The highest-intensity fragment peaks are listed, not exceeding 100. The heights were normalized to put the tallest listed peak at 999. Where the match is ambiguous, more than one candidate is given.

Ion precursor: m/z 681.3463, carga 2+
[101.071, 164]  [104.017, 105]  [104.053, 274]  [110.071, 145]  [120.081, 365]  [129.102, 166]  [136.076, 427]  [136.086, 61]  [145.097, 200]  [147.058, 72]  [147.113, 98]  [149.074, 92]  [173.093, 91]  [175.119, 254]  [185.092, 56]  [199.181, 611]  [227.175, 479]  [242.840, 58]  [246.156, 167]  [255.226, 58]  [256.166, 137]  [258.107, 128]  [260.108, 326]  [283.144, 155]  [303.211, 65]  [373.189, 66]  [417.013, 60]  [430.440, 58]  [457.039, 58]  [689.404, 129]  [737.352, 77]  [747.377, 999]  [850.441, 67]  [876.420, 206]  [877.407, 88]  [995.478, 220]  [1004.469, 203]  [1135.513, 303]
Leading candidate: LLMQEPFQEAR
Probability: 99%
Mass error: -2.1 ppm
Share of listed intensity explained: 60%
Backbone bonds with an ion: 5 of 10
Taxon: Bacillus subtilis
Measured neutral mass: 1360.678 Da
Ion assignments:
175.119  y1
246.156  y2
747.377  y6
876.420  y7
1135.513  y9
227.175  b2
199.181  a2
258.107  internal QE
260.108  internal MQ
373.189  internal LMQ
101.071  imm. Q
104.053  imm. M
120.081  imm. F

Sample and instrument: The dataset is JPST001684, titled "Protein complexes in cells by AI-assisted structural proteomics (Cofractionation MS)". The sample was taken from Bacillus subtilis subsp. subtilis str. 168. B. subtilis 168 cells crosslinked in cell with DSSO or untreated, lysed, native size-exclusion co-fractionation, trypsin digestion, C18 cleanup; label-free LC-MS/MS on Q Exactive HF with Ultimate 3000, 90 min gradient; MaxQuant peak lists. Experimental condition: strain: 168. The peptides come from proteins digested with trypsin.